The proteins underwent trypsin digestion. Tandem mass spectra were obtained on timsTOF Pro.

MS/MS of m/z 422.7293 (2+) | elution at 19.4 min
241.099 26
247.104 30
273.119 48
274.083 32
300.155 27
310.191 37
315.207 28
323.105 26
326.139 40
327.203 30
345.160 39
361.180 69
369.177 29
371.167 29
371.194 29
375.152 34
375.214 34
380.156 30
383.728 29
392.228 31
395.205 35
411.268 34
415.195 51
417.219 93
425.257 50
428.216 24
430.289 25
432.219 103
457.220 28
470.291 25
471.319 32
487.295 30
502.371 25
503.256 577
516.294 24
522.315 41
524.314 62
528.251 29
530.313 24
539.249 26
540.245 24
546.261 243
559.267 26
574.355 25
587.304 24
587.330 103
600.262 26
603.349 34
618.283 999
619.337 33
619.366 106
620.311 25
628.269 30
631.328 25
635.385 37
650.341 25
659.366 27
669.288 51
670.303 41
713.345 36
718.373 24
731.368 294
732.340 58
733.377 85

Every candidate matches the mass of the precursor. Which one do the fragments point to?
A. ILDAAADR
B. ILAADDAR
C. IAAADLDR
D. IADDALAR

A.

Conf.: high
What each peak is:
273.119  y(2)-NH3
300.155  internal LDA
361.180  y(3)
371.194  internal LDAA
415.195  y(4)-NH3
432.219  y(4)
503.256  y(5)
618.283  y(6)
731.368  y(7)